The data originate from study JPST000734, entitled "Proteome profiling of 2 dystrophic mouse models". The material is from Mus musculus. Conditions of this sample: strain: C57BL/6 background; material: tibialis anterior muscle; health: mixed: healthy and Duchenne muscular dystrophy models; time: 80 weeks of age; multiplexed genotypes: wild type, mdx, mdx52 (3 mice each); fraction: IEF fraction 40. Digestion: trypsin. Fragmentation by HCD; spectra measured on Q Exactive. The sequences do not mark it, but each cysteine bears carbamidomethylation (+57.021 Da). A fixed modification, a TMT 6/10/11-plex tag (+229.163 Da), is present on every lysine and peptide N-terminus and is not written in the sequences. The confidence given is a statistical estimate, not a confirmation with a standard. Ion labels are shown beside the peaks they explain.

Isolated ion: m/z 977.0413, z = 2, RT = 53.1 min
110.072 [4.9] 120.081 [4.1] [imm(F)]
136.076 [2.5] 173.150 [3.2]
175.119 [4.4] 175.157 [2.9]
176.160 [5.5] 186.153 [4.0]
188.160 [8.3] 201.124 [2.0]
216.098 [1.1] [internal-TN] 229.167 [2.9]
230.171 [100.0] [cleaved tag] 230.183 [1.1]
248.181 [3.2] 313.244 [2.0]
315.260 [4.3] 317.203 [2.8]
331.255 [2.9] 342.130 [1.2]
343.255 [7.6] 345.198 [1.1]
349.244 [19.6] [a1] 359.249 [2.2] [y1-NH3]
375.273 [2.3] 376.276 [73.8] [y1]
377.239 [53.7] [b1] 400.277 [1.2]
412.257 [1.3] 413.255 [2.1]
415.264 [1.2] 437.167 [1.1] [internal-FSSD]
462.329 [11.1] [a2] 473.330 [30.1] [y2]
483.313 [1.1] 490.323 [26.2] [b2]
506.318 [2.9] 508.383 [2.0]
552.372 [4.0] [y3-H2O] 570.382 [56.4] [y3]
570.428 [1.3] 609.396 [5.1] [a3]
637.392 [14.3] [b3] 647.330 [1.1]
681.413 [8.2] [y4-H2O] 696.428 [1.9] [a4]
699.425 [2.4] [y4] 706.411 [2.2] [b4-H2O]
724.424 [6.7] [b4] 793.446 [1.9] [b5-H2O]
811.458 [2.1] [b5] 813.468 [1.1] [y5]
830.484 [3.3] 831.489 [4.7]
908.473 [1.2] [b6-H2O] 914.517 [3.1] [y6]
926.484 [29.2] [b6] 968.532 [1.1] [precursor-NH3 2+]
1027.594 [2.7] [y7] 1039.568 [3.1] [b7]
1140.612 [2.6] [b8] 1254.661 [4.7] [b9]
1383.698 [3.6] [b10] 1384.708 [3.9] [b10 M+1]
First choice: FIFSSDITNEPPK (firm, 99%)
Elemental formula: C85[13C]8H143N17[15N]2O26 | Precursor error: +1.0 ppm | Share of listed intensity explained: 84%